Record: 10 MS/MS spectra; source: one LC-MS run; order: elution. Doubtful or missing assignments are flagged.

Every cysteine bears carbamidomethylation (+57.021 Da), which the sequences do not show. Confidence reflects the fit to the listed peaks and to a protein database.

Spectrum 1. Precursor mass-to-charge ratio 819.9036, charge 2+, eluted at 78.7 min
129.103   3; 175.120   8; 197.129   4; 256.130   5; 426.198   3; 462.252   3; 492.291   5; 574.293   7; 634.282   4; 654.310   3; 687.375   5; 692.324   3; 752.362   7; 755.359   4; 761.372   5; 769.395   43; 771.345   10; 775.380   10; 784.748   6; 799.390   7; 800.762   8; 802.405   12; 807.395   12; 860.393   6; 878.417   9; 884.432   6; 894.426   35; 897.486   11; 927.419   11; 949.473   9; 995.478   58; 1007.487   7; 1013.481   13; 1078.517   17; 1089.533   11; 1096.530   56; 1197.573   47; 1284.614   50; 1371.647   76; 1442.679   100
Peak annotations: 175.12 (y(1) +R), 492.29 (y(4) +GIF), 807.40 (y(7) +AS[Formyl]E), 894.43 (y(8) +S), 995.48 (y(9) +T), 1096.53 (y(10) +T), 1197.57 (y(11) +T), 1284.61 (y(12) +S), 1371.65 (y(13) +S), 1442.68 (y(14) +A), 197.13 (b(2) +VP), 1078.52 (y(10)-H2O), 634.28 (y(12)-NH3++), 761.37 (y(15)-H2O++), 256.13 (int PAS)
Proposed sequence: VPASSTTTSAS[Formyl]EGIFR [80%]; VPASSTTTS[Formyl]ASEGIFR [10%]

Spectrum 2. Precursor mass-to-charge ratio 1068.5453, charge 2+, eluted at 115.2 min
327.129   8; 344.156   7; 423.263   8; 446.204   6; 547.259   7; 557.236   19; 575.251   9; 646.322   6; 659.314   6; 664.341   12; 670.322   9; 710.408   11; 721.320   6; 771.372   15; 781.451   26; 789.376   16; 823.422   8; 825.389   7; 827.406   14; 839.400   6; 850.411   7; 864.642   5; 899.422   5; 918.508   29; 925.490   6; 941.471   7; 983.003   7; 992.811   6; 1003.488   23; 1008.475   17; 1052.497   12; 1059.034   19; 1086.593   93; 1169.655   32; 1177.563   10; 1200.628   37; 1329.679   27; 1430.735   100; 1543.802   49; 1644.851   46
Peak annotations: 423.26 (y(3) +YLK), 710.41 (y(6) +STV), 781.45 (y(7) +A), 918.51 (y(8) +H), 1086.59 (y(10) +PA), 1200.63 (y(11) +N), 1329.68 (y(12) +E), 1430.74 (y(13) +T), 1543.80 (y(14) +L), 1644.85 (y(15) +T), 344.16 (b(3) +QNT), 327.13 (b(3)-NH3), 575.25 (b(5)-NH3), 789.38 (b(7)-NH3), 1059.03 (prec-H2O++)
Proposed sequence: QNTFTLTENPAHASTVYLK via the M+1 peak [98%]
Protein: SRS20C (BN1205_033250, V4Z9J0)
Protein's organism: Toxoplasma gondii

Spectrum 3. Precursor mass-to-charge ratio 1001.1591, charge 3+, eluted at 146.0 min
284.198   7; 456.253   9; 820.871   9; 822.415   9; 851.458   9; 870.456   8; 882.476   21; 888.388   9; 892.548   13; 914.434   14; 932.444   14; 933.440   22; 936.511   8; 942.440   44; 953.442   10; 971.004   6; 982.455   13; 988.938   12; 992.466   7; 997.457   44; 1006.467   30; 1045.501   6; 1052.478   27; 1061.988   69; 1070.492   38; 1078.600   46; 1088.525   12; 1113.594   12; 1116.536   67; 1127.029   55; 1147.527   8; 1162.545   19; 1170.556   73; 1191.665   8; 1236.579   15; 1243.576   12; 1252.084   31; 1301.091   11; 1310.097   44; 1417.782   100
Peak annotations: 456.25 (y(4)), 932.44 (y(8)), 942.44 (y(16)++), 1006.47 (y(17)++ +Q), 1070.49 (y(18)++ +Q), 1127.03 (y(19)++ +L), 1170.56 (y(20)++ +S), 1252.08 (y(21)++ +Y), 284.20 (b(3) +LGL), 914.43 (y(8)-H2O), 933.44 (y(16)-H2O++), 997.46 (y(17)-H2O++), 1061.99 (y(18)-NH3++), 1243.58 (y(21)-NH3++), 1301.09 (y(22)-NH3++)
Proposed sequence: LGLVDYSLQQGGEQNFYRPYSEHTAK via the M+1 peak [90%]
Protein: AFG3 ATPase family protein (BN1205_046720, B9QFU9)
Protein's organism: Toxoplasma gondii

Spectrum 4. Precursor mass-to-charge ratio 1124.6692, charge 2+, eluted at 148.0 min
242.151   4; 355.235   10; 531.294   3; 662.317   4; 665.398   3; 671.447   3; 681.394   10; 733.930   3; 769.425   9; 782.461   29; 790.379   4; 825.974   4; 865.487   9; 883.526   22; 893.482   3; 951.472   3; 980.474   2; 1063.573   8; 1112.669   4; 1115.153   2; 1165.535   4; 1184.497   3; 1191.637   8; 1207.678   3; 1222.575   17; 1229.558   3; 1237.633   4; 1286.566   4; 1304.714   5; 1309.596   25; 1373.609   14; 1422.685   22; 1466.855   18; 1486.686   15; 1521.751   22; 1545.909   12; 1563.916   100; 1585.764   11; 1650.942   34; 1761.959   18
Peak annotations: 671.45 (y(6)), 883.53 (y(8) +PD), 1112.67 (y(10) +TK), 1466.86 (y(14)), 733.93 (y(14)++), 1563.92 (y(15) +P), 782.46 (y(15)++), 1650.94 (y(16) +S), 825.97 (y(16)++), 242.15 (b(2) +QL), 355.24 (b(3) +L), 1545.91 (y(15)-H2O), 1761.96 (y(17)-NH3), 665.40 (b(6)-H2O), 1115.15 (prec-NH3++)
Proposed sequence: QLLIQSPPGTVTKPDAVQIIK via the M+2 peak [90%]
Protein: DnaJ domain-containing protein (BN1205_095340, A0A125YKU7)
Protein's organism: Toxoplasma gondii

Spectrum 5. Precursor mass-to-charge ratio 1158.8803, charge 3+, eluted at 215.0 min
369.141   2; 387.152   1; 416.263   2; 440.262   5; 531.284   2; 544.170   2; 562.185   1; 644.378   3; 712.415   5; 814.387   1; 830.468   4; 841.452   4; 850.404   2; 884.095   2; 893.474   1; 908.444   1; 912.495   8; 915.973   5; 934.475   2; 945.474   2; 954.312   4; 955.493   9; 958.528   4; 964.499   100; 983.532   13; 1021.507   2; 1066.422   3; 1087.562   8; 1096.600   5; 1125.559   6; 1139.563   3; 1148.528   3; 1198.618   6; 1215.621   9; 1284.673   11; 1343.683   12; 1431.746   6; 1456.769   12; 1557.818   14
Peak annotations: 440.26 (y(4)), 712.42 (y(7) +GSK), 841.45 (y(8) +E), 912.50 (y(9) +A), 983.53 (y(10) +A), 1096.60 (y(11) +I), 1284.67 (y(13) +ST), 1431.75 (y(14) +F), 915.97 (y(18)++), 964.50 (y(19)++ +P), 955.49 (y(19)-H2O++), 562.19 (b(5)-NH3), 954.31 (b(8)-NH3), 1066.42 (b(9)-H2O)
Proposed sequence: QSDTM[Oxidation]YNDLISFDPPSNTFSTIAAEGSKPPAR via the M+1 peak [85%]
Protein: Kelch motif domain-containing protein (BN1205_026490, B6KJ31)
Protein's organism: Toxoplasma gondii

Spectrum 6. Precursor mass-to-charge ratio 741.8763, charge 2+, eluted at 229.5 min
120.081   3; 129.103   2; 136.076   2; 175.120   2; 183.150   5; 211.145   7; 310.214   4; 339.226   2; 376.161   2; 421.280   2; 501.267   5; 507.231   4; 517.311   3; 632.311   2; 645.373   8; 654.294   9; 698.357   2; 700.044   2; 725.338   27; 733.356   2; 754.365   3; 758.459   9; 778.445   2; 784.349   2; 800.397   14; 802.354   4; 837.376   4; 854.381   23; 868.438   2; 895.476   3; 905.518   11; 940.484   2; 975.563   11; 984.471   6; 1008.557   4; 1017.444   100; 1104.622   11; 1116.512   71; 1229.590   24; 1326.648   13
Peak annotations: 175.12 (y(1) +R), 507.23 (y(3) +NW[Dioxidation]), 654.29 (y(4) +F), 725.34 (y(5) +A), 854.38 (y(6) +E), 1017.44 (y(7) +Y), 1116.51 (y(8) +V), 1229.59 (y(9) +L), 1326.65 (y(10) +P), 376.16 (y(2)-NH3), 129.10 (a(2)), 733.36 (prec-NH3++), 183.15 (int PL-CO), 211.15 (int PL), 310.21 (int VPL), 120.08 (F immonium), 136.08 (Y immonium)
Proposed sequence: GVPLVYEAFNW[Dioxidation]R [90%]
Protein: Phosphoenolpyruvate carboxykinase [GTP], mitochondrial (PCK2, Q16822)
Protein's organism: Homo sapiens

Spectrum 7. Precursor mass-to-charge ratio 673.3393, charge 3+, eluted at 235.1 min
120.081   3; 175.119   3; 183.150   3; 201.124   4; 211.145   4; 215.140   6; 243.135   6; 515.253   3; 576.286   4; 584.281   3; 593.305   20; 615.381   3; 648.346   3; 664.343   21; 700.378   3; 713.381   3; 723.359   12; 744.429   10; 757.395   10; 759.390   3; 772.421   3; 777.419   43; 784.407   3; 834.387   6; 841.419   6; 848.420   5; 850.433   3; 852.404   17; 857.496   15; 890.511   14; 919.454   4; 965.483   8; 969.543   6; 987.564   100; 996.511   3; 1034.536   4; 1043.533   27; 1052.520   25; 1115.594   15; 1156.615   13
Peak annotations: 175.12 (y(1) +R), 723.36 (y(6)), 215.14 (b(2) +TL), 852.40 (b(8)), 965.48 (b(9) +I), 1052.52 (b(10) +S), 584.28 (b(6)-H2O), 834.39 (b(8)-H2O), 120.08 (F immonium)
Proposed sequence: TLCVGASYISLECAGFLR via the M+1 peak [90%]
Protein: Thioredoxin reductase (BN1205_093780, B6KA42)
Protein's organism: Toxoplasma gondii

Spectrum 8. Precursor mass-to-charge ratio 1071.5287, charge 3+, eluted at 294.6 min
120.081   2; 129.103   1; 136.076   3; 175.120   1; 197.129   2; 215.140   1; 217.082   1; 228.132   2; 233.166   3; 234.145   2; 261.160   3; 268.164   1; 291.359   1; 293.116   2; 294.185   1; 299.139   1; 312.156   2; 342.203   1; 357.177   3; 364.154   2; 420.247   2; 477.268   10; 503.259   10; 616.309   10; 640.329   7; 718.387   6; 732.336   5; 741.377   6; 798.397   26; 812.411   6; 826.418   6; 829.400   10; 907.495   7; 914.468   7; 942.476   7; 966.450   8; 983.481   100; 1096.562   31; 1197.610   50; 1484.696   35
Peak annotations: 234.15 (y(2) +SK), 420.25 (y(4) +SV), 477.27 (y(5) +G), 640.33 (y(6) +Y), 741.38 (y(7) +T), 798.40 (y(8) +G), 983.48 (y(10) +GQ), 1096.56 (y(11) +L), 1197.61 (y(12) +T), 261.16 (b(2) +FI), 129.10 (y(1)-H2O), 312.16 (y(6)-NH3++), 966.45 (y(10)-NH3), 233.17 (a(2)), 197.13 (int LT-H2O), 215.14 (int LT), 217.08 (int TD), 357.18 (int LEN), 120.08 (F immonium), 136.08 (Y immonium)
Proposed sequence: FILENTGALTDFYEIDTATLGQGTYGSVSK via the M+1 peak [80%]; FILEN[Deamidated]TGALTDFYEIDTATLGQGTYGSVSK [10%]

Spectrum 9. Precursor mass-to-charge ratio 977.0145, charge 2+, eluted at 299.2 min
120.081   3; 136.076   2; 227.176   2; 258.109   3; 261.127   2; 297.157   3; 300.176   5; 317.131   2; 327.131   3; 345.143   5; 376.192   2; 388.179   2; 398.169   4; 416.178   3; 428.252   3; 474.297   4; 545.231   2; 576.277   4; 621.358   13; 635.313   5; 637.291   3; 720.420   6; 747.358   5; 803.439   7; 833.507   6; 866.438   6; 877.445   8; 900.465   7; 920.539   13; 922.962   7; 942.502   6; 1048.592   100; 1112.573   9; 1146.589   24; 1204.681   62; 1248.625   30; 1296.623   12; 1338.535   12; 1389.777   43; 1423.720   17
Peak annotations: 474.30 (y(4)), 621.36 (y(5) +F), 720.42 (y(6) +V), 833.51 (y(7) +L), 920.54 (y(8) +S), 1048.59 (y(10) +GA), 1204.68 (y(12) +GV), 1389.78 (y(14) +GQ), 345.14 (b(4)), 416.18 (b(5) +A), 327.13 (b(4)-H2O), 398.17 (b(5)-H2O), 545.23 (b(6)-H2O), 388.18 (a(5)), 258.11 (int AAD), 120.08 (F immonium)
Proposed sequence: SAADAFGQGVGASLVFDLVK via the M+1 peak [99%]
Protein: Transcription elongation factor SPT6 (BN1205_092990, B6K9Y2)
Protein's organism: Toxoplasma gondii

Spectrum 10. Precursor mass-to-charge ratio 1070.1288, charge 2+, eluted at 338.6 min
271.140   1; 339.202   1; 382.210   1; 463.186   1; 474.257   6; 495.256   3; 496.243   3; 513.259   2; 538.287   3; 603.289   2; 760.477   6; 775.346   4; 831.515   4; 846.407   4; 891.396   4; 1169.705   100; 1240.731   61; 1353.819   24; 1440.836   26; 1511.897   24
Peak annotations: 760.48 (y(6)), 831.52 (y(7) +A), 1169.71 (y(10) +PQL), 1240.73 (y(11) +A), 1353.82 (y(12) +L), 1440.84 (y(13) +S), 1511.90 (y(14) +A), 271.14 (b(3) +QAA), 513.26 (b(5) +LE), 495.26 (b(5)-H2O), 496.24 (b(5)-NH3), 339.20 (int PQL)
Proposed sequence: QAALELASLAPQLAPILYVR via the M+2 peak [90%]
Protein: Uncharacterized protein (BN1205_029330, B9QMJ6)
Protein's organism: Toxoplasma gondii

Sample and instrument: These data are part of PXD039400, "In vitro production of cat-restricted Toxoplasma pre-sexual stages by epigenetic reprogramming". Organisms in this study: Homo sapiens and Toxoplasma gondii RH. Sample conditions: strain: RH AP2XII-1 mAID / AP2XI-2 mAID; material: infected human foreskin fibroblast cells; genotype: AP2XII-1 and AP2XI-2 conditional double knockdown (auxin-inducible degron); treatment: indole-3-acetic acid (AP2 depletion); time: 48 h; medium: DMEM with 10% fetal bovine serum. Proteolytic enzyme: trypsin. MS instrument: Q Exactive HF.